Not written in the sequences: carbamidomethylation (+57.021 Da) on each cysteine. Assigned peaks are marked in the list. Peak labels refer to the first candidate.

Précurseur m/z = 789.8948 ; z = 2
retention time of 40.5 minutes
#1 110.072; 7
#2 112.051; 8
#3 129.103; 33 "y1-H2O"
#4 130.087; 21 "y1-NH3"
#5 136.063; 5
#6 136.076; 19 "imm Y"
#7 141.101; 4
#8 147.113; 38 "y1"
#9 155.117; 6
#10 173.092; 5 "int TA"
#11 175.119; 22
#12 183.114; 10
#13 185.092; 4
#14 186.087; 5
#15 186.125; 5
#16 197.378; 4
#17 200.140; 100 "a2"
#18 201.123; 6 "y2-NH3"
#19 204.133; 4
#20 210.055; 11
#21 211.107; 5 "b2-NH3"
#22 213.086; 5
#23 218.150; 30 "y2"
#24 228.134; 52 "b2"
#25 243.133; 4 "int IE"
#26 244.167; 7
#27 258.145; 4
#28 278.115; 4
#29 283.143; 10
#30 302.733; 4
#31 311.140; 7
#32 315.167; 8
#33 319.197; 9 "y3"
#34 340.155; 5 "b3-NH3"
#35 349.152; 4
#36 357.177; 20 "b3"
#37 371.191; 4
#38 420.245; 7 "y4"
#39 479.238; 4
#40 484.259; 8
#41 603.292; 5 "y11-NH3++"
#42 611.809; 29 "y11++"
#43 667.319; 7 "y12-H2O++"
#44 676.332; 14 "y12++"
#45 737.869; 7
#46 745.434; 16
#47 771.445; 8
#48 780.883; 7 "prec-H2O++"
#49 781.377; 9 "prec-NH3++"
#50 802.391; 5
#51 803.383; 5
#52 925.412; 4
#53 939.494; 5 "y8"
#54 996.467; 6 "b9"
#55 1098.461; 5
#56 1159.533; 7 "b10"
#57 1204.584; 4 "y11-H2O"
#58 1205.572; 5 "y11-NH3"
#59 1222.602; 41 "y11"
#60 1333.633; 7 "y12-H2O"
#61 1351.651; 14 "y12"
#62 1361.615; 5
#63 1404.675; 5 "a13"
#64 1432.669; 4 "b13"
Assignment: NIEPADREAYTTAK (prob. 0.99)
Chemical formula: C67H107N19O25
Monoisotopic mass: 1577.7686 Da
Mass error: +4.1 ppm
Cleavages seen: 8 of 13
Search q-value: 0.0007
Organism: Caenorhabditis elegans
Neutral mass: 1577.775 Da
Order not fixed by the main ion series: N1-I2, P4-D6, R7-A9

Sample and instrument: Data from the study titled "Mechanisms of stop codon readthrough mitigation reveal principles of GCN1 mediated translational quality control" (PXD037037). The study's record names Caenorhabditis elegans and Homo sapiens. Digestion enzyme: trypsin. Which instrument and fragmentation? Q Exactive HF and HCD.